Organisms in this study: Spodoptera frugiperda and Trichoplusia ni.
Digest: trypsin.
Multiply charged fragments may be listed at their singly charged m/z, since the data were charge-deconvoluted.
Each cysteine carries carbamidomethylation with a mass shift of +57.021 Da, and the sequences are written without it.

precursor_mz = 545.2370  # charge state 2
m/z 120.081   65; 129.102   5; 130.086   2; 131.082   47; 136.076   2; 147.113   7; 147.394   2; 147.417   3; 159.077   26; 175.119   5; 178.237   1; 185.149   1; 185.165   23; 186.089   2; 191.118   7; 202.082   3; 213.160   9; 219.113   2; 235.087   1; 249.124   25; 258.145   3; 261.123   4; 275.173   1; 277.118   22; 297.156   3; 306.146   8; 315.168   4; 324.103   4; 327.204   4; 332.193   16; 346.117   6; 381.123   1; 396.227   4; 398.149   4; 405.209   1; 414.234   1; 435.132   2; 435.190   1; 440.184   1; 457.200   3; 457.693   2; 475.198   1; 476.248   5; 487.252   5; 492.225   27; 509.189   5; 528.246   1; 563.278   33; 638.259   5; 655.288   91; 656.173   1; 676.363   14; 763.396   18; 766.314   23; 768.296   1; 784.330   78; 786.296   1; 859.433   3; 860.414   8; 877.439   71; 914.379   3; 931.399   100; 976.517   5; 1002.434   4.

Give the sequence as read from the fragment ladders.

The precursor at m/z 545.2370 with charge 2+ has a neutral mass of 1088.459 Da.

y series | from C-terminus | start H2O + H+ (19.018):
y1 147.113: +128.095 = K
y2 275.173: +128.060 = Q
y3 332.193: +57.020 = G
y4 492.225: +160.032 = C(+57.02)
y5 655.288: +163.063 = Y
y6 784.330: +129.042 = E
y7 931.399: +147.069 = F
y8 1002.434: +71.035 = A
Going from the last y ion to the whole peptide (MH+): 87.03 = S

The b series goes from the N-terminus, and its starting value is a proton (1.007):
b2 159.077: +158.070 = a gap, perhaps A + S, or G + T
b3 306.146: +147.069 = F
b4 435.190: +129.044 = E

For the matched peptide, SAFEYCGQK, the calculated mass is 1088.460 Da.

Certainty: confident, 99%
Matched peaks: y7 = 931.399; y5 = 655.288; y6 = 784.330; immonium F = 120.081; a2 = 131.082; y4 = 492.225; b2 = 159.077; int FE-CO = 249.124; y6-H2O = 766.314; int FE = 277.118; y3 = 332.193; b3 = 306.146; int AF-CO = 191.118; y1 = 147.113; int CGQ = 346.117; y5-NH3 = 638.259; y1-H2O = 129.102; y8 = 1002.434; int YC = 324.103; y3-NH3 = 315.168; y7-NH3 = 914.379; y7-H2O++ = 457.200; y2-NH3 = 258.145; immonium Y = 136.076; int AF = 219.113; y1-NH3 = 130.086; int GQ = 186.089; y7-NH3++ = 457.693; b4 = 435.190; int FEY = 440.184; y2 = 275.173; int YCG = 381.123; y4-NH3 = 475.198